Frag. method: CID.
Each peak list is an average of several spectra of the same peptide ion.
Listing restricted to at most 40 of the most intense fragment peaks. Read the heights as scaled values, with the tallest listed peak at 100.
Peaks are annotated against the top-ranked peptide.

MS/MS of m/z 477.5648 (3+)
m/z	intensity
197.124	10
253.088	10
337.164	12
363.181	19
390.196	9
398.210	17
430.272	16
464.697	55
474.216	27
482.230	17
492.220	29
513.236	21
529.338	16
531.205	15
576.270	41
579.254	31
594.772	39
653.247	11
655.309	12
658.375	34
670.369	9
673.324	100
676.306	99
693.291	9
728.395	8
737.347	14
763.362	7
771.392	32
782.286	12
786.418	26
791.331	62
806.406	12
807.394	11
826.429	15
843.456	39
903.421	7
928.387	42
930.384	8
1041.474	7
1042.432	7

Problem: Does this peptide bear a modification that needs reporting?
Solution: No.

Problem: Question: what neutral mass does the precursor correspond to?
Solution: It is 1429.673 Da, since (m/z − 1.00728) × 3 gives that value.

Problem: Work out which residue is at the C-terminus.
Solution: Lysine, i.e. K.

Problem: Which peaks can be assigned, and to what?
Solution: 253.088: internal HD; 363.181: y3; 390.196: b3; 398.210: internal FIH; 464.697: y8(2+); 474.216: y4-H2O; 492.220: y4; 513.236: internal FIHD; 579.254: y5; 594.772: y10(2+); 676.306: y6; 737.347: b6-H2O; 791.331: y7; 928.387: y8; 1041.474: y9

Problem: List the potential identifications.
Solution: EIFIHDPSESEK
Estimated probability: 0.99

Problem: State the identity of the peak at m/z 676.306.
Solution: Ion: y6. m/z: 676.306. Corresponds to the last 6 residues (PSESEK), charge 1+.